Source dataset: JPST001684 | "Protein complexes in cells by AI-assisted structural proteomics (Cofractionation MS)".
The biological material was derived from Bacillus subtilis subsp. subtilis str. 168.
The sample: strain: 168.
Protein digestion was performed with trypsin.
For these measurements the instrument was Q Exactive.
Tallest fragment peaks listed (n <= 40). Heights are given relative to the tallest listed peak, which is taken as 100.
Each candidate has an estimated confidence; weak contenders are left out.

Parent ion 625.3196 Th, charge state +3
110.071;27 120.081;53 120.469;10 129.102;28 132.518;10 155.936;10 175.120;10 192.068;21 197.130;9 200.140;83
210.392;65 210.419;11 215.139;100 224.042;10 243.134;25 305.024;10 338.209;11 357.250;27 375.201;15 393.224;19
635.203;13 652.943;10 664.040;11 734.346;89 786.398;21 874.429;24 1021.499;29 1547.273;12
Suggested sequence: EILAGKYDHLPEDAFR
ID confidence: 90%
Modified residues: none | Calculated monoisotopic mass: 1872.9370 Da | Precursor error: -0.0 ppm | Cleavages seen: 4 of 15 | Measured neutral mass: 1872.937 Da | Stretches of unproven order: E1-I2, L3-L10, P11-D13, A14-F15
Interpreted peaks: 215.139 = a2; 734.346 = y6; 120.081 = immonium F; 110.071 = immonium H; 243.134 = b2; 393.224 = y3; 338.209 = b3-H2O; 175.120 = y1